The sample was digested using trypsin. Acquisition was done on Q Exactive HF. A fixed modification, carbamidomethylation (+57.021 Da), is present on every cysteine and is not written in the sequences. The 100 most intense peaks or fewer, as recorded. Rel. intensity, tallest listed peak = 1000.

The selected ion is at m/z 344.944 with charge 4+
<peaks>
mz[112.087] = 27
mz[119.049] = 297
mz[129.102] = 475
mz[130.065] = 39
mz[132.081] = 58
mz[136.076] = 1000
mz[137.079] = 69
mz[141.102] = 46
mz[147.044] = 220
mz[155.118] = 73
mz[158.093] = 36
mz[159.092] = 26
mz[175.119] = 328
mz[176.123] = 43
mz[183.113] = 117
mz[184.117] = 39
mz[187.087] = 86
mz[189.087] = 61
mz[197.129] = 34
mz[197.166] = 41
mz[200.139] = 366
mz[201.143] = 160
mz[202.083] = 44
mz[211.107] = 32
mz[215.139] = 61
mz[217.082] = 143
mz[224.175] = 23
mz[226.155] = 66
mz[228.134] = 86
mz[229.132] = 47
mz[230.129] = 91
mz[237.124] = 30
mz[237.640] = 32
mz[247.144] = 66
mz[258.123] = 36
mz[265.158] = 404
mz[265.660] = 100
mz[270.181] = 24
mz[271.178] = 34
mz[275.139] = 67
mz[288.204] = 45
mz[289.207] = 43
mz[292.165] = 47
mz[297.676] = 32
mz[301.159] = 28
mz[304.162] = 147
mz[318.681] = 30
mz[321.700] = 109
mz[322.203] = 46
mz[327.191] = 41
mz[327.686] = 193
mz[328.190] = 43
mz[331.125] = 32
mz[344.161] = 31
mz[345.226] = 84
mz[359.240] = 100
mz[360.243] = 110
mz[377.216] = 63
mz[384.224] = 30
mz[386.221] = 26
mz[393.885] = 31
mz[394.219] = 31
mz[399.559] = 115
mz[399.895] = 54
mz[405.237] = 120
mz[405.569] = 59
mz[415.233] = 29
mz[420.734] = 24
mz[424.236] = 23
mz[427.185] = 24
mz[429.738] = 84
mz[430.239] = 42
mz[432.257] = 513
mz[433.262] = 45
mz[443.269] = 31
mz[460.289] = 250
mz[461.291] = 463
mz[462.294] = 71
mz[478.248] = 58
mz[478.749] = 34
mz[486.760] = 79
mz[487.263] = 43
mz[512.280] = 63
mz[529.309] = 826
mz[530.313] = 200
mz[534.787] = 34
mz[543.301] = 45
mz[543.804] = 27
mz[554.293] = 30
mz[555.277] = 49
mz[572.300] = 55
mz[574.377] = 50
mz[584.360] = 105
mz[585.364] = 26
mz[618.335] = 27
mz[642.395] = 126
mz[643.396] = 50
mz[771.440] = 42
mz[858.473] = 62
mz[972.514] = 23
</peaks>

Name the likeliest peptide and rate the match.
YKLNSELPKER, 0.99

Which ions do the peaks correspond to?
[(136.076, "immonium Y"), (529.309, "y4"), (432.257, "y3"), (265.158, "y4 2+"), (200.139, "LN-CO internal"), (175.119, "y1"), (530.313, "y4 isotope"), (304.162, "y2"), (217.082, "SE internal"), (642.395, "y5"), (405.237, "y10 3+"), (321.700, "y5 2+"), (265.660, "y4 2+ isotope"), (228.134, "LN internal"), (429.738, "y7 2+"), (486.760, "y8 2+"), (137.079, "immonium Y isotope"), (275.139, "b2-NH3"), (226.155, "PK internal"), (377.216, "y6-H2O 2+"), (512.280, "y4-NH3"), (858.473, "y7"), (189.087, "SE-CO internal"), (405.569, "y10 3+ isotope"), (478.248, "y8-NH3 2+"), (643.396, "y5 isotope"), (292.165, "b2"), (322.203, "y5 2+ isotope"), (543.301, "y9 2+"), (433.262, "y3 isotope"), (202.083, "NS internal"), (487.263, "y8 2+ isotope"), (176.123, "y1 isotope"), (771.440, "y6"), (430.239, "y7 2+ isotope"), (158.093, "y1-NH3"), (478.749, "y8-NH3 2+ isotope"), (534.787, "y9-NH3 2+"), (331.125, "NSE internal"), (415.233, "y3-NH3"), (543.804, "y9 2+ isotope"), (112.087, "immonium R-NH3"), (386.221, "y6 2+"), (420.734, "y7-H2O 2+"), (972.514, "y8")]

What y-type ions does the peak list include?
y1, y2, y3, y4, y5, y6, y7, y8, y9 and y10.

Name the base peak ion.
It is immonium Y at m/z 136.076: the immonium ion of tyrosine.